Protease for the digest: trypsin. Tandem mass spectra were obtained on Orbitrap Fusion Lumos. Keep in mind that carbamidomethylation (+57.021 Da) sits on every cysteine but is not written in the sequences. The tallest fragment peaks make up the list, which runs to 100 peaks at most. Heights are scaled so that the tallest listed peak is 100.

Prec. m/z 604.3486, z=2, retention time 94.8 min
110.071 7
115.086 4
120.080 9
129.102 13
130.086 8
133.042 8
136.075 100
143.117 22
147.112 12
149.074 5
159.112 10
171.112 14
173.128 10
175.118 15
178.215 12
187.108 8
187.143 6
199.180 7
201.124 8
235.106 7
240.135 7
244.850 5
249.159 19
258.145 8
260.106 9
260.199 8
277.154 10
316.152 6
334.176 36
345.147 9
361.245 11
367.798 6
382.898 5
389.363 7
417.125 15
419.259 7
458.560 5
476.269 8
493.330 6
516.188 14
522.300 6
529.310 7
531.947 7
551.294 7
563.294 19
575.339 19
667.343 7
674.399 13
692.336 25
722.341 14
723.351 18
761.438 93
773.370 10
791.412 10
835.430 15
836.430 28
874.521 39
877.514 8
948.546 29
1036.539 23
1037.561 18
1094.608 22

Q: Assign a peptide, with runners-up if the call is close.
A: LGYISVVDTLK
Confidence: 99%
Other candidates: none

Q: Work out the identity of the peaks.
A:
mz,ion
147.112,y1
260.199,y2
361.245,y3
476.269,y4
575.339,y5
674.399,y6
761.438,y7
874.521,y8
1094.608,y10
171.112,b2
334.176,b3
129.102,y1-H2O
130.086,y1-NH3
143.117,a2
159.112,internal-SV-CO
173.128,internal-IS-CO
187.108,internal-SV
201.124,internal-IS
249.159,internal-YI-CO
277.154,internal-YI
316.152,internal-VDT
136.075,immonium Y

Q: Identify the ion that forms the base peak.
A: m/z 136.075, ion immonium Y, the immonium ion of tyrosine.

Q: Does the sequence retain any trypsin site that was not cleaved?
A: None were missed.

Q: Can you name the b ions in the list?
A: b2 and b3.